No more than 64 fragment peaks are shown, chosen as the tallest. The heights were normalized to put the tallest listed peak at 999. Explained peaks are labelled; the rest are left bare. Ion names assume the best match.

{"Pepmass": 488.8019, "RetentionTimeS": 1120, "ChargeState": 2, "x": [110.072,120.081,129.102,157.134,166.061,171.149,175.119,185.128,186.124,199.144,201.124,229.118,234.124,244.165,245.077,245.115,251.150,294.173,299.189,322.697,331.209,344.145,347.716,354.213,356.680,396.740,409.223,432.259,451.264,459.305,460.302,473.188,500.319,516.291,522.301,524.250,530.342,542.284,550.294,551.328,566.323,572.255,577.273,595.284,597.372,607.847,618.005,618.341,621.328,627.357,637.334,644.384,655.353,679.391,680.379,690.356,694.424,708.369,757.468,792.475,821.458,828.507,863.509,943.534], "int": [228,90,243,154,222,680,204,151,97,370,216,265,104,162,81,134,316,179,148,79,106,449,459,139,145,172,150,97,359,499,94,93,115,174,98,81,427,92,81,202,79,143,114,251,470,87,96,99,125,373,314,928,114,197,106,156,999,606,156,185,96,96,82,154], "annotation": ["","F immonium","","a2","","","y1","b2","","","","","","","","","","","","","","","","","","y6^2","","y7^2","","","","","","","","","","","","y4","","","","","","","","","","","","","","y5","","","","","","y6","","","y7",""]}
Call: LALQTFKR
How sure: strong
Calculated mass: 975.5866 Da
Explained intensity: 11%
Backbone bonds with an ion: 5 of 7
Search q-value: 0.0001
From protein: von Willebrand factor type A (Amuc_1777, B2UMN9)
Residues: 177-184
Species: Akkermansia muciniphila
Precursor neutral mass: 975.589 Da
Order taken from the database: T5-K7
Further peaks fit a co-eluting peptide: IHSAIDALNAGVRK [z=3] - b2 251.150, b4 409.223, y4 459.305, b5 522.301, y5 530.342, b6 637.334, y6 644.384, b7 708.369, y7 757.468, b8 821.458, y8 828.507, y9 943.534

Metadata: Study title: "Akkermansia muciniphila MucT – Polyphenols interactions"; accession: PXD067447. The sample was obtained from Akkermansia muciniphila ATCC BAA-835. Sample details: strain: MucT (ATCC BAA-835); material: cells; medium: basal medium; treatment: vehicle control; time: 12 h. The protease used was trypsin. Recorded with HCD fragmentation (instrument: Orbitrap Exploris 480).